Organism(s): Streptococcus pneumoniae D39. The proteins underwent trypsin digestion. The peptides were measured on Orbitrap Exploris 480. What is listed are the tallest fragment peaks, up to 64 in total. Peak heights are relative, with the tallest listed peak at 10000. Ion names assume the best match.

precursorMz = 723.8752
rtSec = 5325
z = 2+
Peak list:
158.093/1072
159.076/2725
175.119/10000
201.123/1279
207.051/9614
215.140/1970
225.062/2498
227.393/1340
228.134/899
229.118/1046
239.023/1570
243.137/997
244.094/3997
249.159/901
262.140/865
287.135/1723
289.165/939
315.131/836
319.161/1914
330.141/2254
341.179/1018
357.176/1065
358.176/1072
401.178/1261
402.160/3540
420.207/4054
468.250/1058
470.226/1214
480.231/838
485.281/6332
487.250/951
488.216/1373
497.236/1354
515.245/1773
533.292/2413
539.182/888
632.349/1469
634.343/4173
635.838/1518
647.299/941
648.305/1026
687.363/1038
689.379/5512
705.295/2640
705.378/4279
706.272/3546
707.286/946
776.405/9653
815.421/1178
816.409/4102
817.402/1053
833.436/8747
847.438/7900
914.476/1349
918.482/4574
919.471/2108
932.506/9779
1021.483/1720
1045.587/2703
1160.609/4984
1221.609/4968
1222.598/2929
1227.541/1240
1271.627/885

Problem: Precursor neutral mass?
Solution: A neutral mass of 1445.736 Da follows from (m/z − 1.00728) × 2.

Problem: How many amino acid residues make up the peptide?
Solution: The peptide has 14 residues.

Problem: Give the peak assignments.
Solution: b(2) at 159.08; y(2) at 262.14; b(3) at 287.14; int AQD at 315.13; y(3) at 319.16; int QDL at 357.18; b(4) at 402.16; y(4) at 420.21; a(5) at 487.25; b(5)-H2O at 497.24; b(5) at 515.25; y(5) at 533.29; y(6) at 634.34; y(12)-H2O 2+ at 635.84; y(7)-H2O at 687.36; y(7) at 705.38; y(8)-H2O at 815.42; y(8)-NH3 at 816.41; y(8) at 833.44; y(9) at 932.51; y(10) at 1045.59; y(11) at 1160.61

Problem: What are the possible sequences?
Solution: {"SAQDLVQATLTGDK": 0.99}

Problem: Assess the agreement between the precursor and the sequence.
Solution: Theoretical m/z = 723.8754, thus error = -0.2 ppm.

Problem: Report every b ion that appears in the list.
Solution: b2, b3, b4 and b5.

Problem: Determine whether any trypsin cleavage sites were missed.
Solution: None.